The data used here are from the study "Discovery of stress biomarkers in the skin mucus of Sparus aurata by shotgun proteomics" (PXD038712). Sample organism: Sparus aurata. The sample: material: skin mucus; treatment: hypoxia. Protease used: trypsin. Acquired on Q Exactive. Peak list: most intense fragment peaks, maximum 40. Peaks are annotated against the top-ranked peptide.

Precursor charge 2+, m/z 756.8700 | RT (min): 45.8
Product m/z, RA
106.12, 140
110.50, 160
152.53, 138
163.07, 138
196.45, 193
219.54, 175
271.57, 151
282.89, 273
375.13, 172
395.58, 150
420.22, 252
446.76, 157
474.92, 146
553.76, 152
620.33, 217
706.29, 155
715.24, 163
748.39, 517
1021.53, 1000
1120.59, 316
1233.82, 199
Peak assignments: 420.22 (y4), 620.33 (y6 +TV), 748.39 (y7 +Q), 1021.53 (y10 +SSV), 1120.59 (y11 +V), 375.13 (b4-H2O)
Putative peptide: SSMSVSSVQTVTGSR
Certainty: probable
Mods: none
Formula: C59H105N19O25S
Calculated monoisotopic mass: 1511.7250 Da
Precursor mass error: +0.3 ppm
Protein: Keratin 97 (LOC115578798, A0A671TRP5)
Location: 7-21
Neutral mass: 1511.725 Da
Order not shown by the fragments: S1-S4, S6-V8, T10-V11, T12-R15